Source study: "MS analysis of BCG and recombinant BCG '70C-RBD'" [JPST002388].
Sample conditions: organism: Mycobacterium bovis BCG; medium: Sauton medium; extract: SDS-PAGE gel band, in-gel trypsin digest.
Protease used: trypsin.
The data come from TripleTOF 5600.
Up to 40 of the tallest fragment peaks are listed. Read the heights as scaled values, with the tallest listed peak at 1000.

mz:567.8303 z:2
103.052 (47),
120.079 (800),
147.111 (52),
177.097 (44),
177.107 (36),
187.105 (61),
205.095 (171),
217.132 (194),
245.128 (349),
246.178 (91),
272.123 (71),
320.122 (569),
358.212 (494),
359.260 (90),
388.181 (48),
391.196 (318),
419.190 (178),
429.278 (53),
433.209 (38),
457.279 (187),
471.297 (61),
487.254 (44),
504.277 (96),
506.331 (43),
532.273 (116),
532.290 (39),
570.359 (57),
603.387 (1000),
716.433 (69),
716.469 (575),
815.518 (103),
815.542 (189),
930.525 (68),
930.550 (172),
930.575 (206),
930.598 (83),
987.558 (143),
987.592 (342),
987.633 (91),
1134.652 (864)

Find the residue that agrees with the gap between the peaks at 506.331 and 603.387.
The match is proline (P): gap 97.056, residue mass 97.053.

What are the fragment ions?
mz,ion
147.111,y1 +K
246.178,y2 +V
359.260,y3 +L
506.331,y4 +F
603.387,y5 +P
716.469,y6 +L
815.542,y7 +V
930.575,y8 +D
987.592,y9 +G
205.095,b2 +FG
320.122,b3 +D
419.190,b4 +V
532.273,b5 +L
457.279,y8-NH3++
391.196,a4
504.277,a5
1134.652,p
217.132,internal PF-CO
245.128,internal PF
272.123,internal GDV
358.212,internal LPF
471.297,internal LPFL
120.079,immonium F

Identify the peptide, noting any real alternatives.
1) FGDVLPFLVK | 99%

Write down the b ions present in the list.
b2, b3, b4 and b5.

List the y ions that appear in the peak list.
y1, y2, y3, y4, y5, y6, y7, y8 and y9.